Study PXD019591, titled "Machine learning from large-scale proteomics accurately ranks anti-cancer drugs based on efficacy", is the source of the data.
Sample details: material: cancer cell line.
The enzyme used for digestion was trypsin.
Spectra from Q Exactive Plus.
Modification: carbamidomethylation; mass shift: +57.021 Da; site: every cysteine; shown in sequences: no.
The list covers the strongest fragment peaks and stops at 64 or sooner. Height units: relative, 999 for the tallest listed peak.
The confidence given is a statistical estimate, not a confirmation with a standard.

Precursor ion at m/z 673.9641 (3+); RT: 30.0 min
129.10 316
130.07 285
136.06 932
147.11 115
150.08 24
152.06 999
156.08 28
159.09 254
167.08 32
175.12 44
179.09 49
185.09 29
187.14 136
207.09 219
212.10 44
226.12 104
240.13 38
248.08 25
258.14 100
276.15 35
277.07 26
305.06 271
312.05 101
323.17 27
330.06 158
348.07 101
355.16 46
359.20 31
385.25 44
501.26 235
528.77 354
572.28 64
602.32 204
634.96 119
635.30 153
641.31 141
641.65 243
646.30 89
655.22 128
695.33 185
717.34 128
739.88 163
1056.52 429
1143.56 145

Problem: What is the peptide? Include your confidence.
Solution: HS(+79.97)PSTTWSPNKDTPQEK
P(correct): 0.98

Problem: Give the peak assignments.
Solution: 147.11 y1; 276.15 y2; 501.26 y4; 602.32 y5; 717.34 y6; 1056.52 y9; 528.77 y9++; 1143.56 y10; 572.28 y10++; 305.06 b2; 129.10 y1-H2O; 258.14 y2-H2O; 207.09 b2-H3PO4; 277.07 a2; 641.31 p-H3PO4+++; 355.16 int PQE; 159.09 immonium W; 641.65 p-H3PO4+++ isotope